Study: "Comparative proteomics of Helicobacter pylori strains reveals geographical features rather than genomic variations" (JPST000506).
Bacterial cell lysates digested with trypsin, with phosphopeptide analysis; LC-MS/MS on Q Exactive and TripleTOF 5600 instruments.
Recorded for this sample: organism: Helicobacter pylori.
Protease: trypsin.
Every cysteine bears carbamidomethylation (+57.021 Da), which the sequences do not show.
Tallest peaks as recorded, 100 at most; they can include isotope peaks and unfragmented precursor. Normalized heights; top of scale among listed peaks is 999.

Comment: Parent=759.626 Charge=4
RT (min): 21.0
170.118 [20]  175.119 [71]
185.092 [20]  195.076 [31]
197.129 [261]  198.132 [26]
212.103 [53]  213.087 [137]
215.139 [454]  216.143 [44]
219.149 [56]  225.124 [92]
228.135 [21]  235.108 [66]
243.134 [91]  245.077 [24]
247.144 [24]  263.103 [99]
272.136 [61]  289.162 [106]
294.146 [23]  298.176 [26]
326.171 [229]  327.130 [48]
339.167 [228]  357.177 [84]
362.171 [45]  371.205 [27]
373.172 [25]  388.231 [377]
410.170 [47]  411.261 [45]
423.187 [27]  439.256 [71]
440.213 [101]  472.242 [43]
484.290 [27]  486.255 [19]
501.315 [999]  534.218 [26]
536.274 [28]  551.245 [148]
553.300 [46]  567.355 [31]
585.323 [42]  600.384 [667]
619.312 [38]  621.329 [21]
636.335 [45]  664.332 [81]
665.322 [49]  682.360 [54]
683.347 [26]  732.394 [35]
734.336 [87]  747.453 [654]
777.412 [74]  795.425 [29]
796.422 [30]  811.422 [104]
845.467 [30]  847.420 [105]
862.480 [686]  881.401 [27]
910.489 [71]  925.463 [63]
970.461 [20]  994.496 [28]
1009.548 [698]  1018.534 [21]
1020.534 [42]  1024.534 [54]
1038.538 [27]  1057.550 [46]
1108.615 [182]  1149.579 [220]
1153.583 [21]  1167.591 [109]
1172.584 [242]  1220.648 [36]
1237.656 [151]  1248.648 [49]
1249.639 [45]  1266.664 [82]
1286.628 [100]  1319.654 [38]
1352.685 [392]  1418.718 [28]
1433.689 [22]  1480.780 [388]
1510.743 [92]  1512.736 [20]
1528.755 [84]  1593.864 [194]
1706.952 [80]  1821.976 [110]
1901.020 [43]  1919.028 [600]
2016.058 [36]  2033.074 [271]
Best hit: EIKHFCALANMEKIQQNDYNLSVNR - uncertain, 50%; else EIKHFCALANMEKIQQNDYNSLVNR - outside chance, 10%
Fragment annotation (top candidate):
mz,ion
175.12,y1
289.16,y2
388.23,y3
243.13,b2
272.14,y2-NH3
371.21,y3-NH3
225.12,b2-H2O
215.14,a2
216.14,a2 M+1